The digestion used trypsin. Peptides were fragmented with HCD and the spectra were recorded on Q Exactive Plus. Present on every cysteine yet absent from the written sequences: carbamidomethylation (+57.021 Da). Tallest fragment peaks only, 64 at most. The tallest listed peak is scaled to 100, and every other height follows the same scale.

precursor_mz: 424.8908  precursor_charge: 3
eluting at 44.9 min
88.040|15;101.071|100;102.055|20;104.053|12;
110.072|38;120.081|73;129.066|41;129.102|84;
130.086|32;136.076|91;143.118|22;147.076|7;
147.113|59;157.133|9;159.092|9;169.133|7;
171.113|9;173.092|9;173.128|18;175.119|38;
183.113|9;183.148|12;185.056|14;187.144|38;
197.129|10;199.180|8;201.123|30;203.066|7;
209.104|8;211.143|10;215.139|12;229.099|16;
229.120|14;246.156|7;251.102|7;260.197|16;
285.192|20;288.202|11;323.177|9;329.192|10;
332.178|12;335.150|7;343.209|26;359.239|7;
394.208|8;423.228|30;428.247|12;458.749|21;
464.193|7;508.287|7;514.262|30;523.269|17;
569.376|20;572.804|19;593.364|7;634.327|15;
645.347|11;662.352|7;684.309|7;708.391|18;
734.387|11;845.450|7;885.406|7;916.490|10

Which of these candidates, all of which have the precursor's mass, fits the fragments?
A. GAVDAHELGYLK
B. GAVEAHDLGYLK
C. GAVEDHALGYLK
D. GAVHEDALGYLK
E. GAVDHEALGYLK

Best fit: B

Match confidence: near certain, 99%
Fragment ions:
- 147.11: y1+ +K
- 260.20: y2+ +L
- 593.36: y5+ +LGY
- 708.39: y6+ +D
- 845.45: y7+ +H
- 423.23: y7++
- 916.49: y8+ +A
- 458.75: y8++
- 523.27: y9++ +E
- 572.80: y10++ +V
- 129.07: b2+ +GA
- 129.10: y1-H2O+
- 130.09: y1-NH3+
- 514.26: y9-H2O++
- 101.07: a2+
- 143.12: AV-CO internal
- 171.11: AV internal
- 201.12: VE-CO internal
- 209.10: AH internal
- 229.12: VE internal
- 88.04: imm D
- 102.06: imm E
- 110.07: imm H
- 136.08: imm Y